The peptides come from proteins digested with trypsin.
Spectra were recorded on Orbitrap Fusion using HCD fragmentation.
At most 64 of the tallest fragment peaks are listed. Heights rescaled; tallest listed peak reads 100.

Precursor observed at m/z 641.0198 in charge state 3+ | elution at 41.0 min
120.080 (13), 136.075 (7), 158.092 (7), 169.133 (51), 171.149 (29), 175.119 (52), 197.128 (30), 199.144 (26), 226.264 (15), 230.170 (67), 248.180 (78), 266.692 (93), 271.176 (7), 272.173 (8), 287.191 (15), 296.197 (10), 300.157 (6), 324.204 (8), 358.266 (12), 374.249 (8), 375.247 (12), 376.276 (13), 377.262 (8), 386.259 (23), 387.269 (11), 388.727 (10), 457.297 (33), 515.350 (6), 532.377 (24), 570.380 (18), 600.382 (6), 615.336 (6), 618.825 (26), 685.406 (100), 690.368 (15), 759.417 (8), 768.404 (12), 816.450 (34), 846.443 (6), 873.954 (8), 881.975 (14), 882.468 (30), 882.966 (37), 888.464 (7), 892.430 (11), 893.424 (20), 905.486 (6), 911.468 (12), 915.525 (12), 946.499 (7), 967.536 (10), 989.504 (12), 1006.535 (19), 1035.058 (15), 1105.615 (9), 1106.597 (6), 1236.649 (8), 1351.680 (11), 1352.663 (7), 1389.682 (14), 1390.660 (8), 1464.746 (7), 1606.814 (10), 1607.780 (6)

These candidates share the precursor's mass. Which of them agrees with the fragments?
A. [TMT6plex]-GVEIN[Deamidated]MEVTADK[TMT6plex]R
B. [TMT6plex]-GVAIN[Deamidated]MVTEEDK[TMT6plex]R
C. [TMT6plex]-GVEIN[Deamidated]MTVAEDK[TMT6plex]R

Option B.

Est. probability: 0.99
Fragment assignments: 175.119: y(1), 532.377: y(2), 266.692: y(2)^2, 324.204: y(3)^2, 388.727: y(4)^2, 905.486: y(5), 1006.535: y(6), 1105.615: y(7), 1236.649: y(8), 618.825: y(8)^2, 1351.680: y(9), 1464.746: y(10), 768.404: y(11)^2, 287.191: b(1), 386.259: b(2), 457.297: b(3), 570.380: b(4), 685.406: b(5), 816.450: b(6), 915.525: b(7), 1389.682: b(11), 158.092: y(1)-NH3, 515.350: y(2)-NH3, 759.417: y(4)-NH3, 888.464: y(5)-NH3, 989.504: y(6)-NH3, 358.266: a(2), 300.157: int(AIN[Deamidated]), 230.170: tag ion